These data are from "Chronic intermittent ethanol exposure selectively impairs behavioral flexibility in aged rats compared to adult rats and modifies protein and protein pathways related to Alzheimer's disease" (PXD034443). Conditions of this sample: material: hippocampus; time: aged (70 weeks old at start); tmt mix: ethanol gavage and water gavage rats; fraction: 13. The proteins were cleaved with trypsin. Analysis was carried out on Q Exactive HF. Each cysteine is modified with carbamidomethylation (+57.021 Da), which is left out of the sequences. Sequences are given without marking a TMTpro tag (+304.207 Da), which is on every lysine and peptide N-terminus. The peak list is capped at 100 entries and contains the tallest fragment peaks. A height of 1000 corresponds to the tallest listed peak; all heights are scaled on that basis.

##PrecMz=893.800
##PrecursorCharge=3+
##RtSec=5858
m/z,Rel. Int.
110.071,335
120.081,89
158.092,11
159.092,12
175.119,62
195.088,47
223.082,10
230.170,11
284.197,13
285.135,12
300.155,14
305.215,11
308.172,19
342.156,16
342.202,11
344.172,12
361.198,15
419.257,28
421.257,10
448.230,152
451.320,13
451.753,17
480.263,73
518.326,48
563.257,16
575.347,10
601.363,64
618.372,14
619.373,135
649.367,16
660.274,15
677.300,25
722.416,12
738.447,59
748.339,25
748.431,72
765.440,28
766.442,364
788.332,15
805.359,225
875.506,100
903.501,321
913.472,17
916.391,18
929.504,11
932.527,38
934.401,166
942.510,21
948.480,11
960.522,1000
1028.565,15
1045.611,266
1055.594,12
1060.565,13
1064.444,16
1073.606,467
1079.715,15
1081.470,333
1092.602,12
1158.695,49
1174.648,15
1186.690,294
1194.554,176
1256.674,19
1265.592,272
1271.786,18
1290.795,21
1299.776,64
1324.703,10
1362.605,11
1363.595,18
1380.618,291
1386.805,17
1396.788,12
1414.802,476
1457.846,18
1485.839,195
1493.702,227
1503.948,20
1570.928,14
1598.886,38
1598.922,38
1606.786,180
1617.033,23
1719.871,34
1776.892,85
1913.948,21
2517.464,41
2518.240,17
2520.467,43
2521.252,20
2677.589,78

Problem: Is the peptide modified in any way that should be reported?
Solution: No.

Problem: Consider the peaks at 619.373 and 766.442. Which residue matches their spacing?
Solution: Taking the difference yields 147.069, in agreement with phenylalanine (F), residue mass 147.068.

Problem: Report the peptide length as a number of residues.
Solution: 21 residues long.

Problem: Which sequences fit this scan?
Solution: NVTFHGILLDALFEGANDSWR (confidence 99%)

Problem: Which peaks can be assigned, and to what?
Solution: 960.522 b6 | 1414.802 b10 | 1073.606 b7 | 766.442 b4 | 110.071 immonium H | 1081.470 y9 | 903.501 b5 | 1186.690 b8 | 1380.618 y12 | 1265.592 y11 | 1045.611 a7 | 1493.702 y13 | 805.359 y7 | 1485.839 b11 | 1606.786 y14 | 1194.554 y10 | 934.401 y8 | 448.230 y3 | 619.373 b3 | 875.506 a5 | 120.081 immonium F | 1776.892 y16 | 748.431 b4-H2O | 1299.776 b9 | 601.363 b3-H2O | 175.119 y1 | 738.447 a4 | 1158.695 a8 | 518.326 b2 | 195.088 internal-HG | 932.527 a6 | 1598.922 b12 | 1719.871 y15 | 419.257 b1 | 748.339 y6 | 677.300 y5 | 1913.948 y17 | 942.510 b6-H2O | 308.172 internal-HGI | 1363.595 y12-NH3 | 1457.846 a11 | 1271.786 a9 | 916.391 y8-H2O | 1386.805 a10 | 1064.444 y9-NH3 | 342.156 internal-FHG | 563.257 y4 | 361.198 y2 | 788.332 y7-NH3 | 660.274 y5-NH3 | 1570.928 a12 | 300.155 internal-LDA | 284.197 internal-GIL | 1396.788 b10-H2O | 1055.594 b7-H2O | 344.172 y2-NH3 | 159.092 immonium W | 285.135 internal-FH | 948.480 y17-H2O^2 | 305.215 cleaved tag | 1362.605 y12-H2O | 929.504 b14-NH3^2 | 342.202 internal-LLD | 158.092 y1-NH3 | 421.257 internal-HGIL